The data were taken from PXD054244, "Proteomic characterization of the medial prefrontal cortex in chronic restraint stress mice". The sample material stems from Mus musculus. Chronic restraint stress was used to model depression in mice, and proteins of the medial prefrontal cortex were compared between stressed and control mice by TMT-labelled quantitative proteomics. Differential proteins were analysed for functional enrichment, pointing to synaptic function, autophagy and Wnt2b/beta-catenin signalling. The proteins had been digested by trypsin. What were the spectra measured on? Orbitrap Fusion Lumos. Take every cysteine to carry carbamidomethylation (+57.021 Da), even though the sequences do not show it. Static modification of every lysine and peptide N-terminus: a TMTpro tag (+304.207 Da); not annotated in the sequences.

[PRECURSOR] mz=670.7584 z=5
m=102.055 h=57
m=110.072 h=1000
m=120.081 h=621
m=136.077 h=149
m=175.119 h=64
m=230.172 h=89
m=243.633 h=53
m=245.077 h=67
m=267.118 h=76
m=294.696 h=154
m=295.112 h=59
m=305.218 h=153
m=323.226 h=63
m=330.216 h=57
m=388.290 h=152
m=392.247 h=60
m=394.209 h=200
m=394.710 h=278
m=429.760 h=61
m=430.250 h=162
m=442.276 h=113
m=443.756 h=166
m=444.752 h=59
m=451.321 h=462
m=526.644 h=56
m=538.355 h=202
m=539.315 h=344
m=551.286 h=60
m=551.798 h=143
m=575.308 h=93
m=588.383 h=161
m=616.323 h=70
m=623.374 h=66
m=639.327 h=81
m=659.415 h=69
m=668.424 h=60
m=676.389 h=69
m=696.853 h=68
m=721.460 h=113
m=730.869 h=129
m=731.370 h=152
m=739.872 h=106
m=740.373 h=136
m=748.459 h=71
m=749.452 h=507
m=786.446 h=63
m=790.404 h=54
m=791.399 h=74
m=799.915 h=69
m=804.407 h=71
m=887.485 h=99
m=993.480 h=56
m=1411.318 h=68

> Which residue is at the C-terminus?
K = lysine.

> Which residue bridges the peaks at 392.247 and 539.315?
The gap amounts to 147.068; the matching residue is phenylalanine (F) at residue mass 147.068.

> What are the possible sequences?
SFPLHFDENSFFAGDKNEAHK [firm]

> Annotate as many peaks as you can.
imm(H) (110.072) | imm(F) (120.081) | b(4) (749.452) | y(1) (451.321) | b(2) (539.315) | b(5)²⁺ (443.756) | y(2) (588.383) | y(2)²⁺ (294.696) | cleaved tag (305.218) | b(10)-H2O²⁺ M+1 (731.370) | b(10)²⁺ M+1 (740.373) | b(10)-H2O²⁺ (730.869) | a(4) (721.460) | b(10)²⁺ (739.872) | b(8)²⁺ (639.327) | b(11)-H2O²⁺ (804.407) | y(3) (659.415) | int DE (245.077) | b(1) (392.247) | y(3)²⁺ (330.216) | imm(E) (102.055) | y(9)³⁺ (526.644)

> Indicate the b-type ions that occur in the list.
b1, b2, b4, b5, b8 and b10.

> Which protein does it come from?
ERO1-like protein alpha (Ero1a, Q8R180), residues 349 to 369.

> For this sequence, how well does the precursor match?
The computed m/z is 670.7543; the error is therefore +6.2 ppm.